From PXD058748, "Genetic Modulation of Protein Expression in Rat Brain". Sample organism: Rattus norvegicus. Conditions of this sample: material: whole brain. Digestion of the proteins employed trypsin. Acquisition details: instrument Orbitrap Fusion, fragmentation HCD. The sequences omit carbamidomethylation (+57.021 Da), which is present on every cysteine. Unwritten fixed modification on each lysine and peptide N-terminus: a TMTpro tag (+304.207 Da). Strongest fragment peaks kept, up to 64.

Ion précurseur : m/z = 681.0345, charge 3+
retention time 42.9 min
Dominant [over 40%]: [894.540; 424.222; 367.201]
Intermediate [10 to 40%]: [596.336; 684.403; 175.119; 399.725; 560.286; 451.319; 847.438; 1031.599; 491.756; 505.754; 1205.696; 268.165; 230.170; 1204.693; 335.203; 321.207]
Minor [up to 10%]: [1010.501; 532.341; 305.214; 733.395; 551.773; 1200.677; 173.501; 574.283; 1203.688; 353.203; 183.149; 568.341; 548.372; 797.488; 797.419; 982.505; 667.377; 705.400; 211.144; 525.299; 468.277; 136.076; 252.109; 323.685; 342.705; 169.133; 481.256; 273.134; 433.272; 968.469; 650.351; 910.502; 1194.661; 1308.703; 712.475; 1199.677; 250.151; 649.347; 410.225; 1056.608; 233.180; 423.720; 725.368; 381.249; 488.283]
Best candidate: YGAHNYHPLPVALER
Posterior probability: 0.99
Runners-up: none
Elemental formula: C88[13C]7H142N24[15N]2O24
Calculated mass: 2040.0866 Da
Cleavages seen: 11 of 14
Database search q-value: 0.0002
Protein: Ornithine aminotransferase, mitochondrial (Oat, P04182)
Residues: 50-64
Protein's organism: Rattus norvegicus
Precursor neutral mass: 2040.082 Da
Residues the ladder does not order: P10-V11, A12-E14
Peak identities:
175.119  y(1)
488.283  y(4)
684.403  y(6)
342.705  y(6) 2+
797.488  y(7)
894.540  y(8)
1031.599  y(9)
1194.661  y(10)
1308.703  y(11)
468.277  b(1)
525.299  b(2)
596.336  b(3)
733.395  b(4)
367.201  b(4) 2+
847.438  b(5)
424.222  b(5) 2+
1010.501  b(6)
505.754  b(6) 2+
574.283  b(7) 2+
667.377  y(6)-NH3
568.341  a(3)
705.400  a(4)
982.505  a(6)
183.149  internal PL-CO
211.144  internal PL
252.109  internal HN
268.165  internal PVA
381.249  internal LPVA
136.076  imm Y
305.214  cleaved tag